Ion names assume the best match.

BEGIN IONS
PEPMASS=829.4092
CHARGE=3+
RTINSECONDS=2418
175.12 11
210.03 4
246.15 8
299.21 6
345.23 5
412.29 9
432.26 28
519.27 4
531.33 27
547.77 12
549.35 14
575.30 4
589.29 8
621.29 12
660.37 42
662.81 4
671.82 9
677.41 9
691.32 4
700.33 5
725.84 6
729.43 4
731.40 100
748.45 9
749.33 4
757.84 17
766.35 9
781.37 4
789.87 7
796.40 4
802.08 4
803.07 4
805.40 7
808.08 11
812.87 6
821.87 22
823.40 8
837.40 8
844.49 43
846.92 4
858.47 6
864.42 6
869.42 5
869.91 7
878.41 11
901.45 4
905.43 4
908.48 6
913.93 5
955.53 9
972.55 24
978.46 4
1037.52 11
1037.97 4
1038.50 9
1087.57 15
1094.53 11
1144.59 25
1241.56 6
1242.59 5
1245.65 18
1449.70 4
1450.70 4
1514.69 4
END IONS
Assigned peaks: 175.12 is y1 +R; 246.15 is y2 +A; 345.23 is y3 +V; 432.26 is y4 +S; 531.33 is y5 +V; 660.37 is y6 +E; 731.40 is y7 +A; 844.49 is y8 +L; 972.55 is y9 +Q; 1087.57 is y10 +D; 1144.59 is y11 +G; 1245.65 is y12 +T; 1449.70 is y14 +GM[+15.9949]; 789.87 is y15²⁺ +E; 1037.97 is y19²⁺; 299.21 is b3 +KAV; 412.29 is b4 +L; 549.35 is b5 +H; 677.41 is b6 +Q; 748.45 is b7 +A; 908.48 is b8 +C[+57.0215]; 1037.52 is b9 +E; 519.27 is b9²⁺; 1094.53 is b10 +G; 547.77 is b10²⁺; 1241.56 is b11 +M[+15.9949]; 621.29 is b11²⁺; 671.82 is b12²⁺ +T; 700.33 is b13²⁺ +G; 1514.69 is b14 +D; 757.84 is b14²⁺; 821.87 is b15²⁺ +Q; 878.41 is b16²⁺ +L; 913.93 is b17²⁺ +A; 978.46 is b18²⁺ +E; 955.53 is y9-NH3; 781.37 is y15-NH3²⁺; 662.81 is b12-H2O²⁺; 691.32 is b13-H2O²⁺; 749.33 is b14-NH3²⁺; 812.87 is b15-H2O²⁺; 869.42 is b16-H2O²⁺; 869.91 is b16-NH3²⁺; 808.08 is precursor-CH4SO³⁺; 823.40 is precursor-H2O³⁺; 1450.70 is y14 M+1
Best candidate: KAVLHQAC[+57.0215]EGM[+15.9949]TGDQLAEVSVAR, probability 0.99
Modified residues: carbamidomethylation on C8 and oxidation on M11
Formula: C102H172N32O36S2
Calculated monoisotopic mass: 2485.2053 Da
Error: +0.2 ppm
Explained intensity: 86%
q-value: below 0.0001
Protein: Uncharacterized protein (Esi_0220_0028, D8LIN1)
Neutral mass: 2485.206 Da
Residues the ladder does not order: K1-V3

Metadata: The sample was prepared from Ectocarpus siliculosus. The peptides result from digestion with trypsin. Mass spectrometer: Q Exactive HF-X. Fragmentation method: HCD.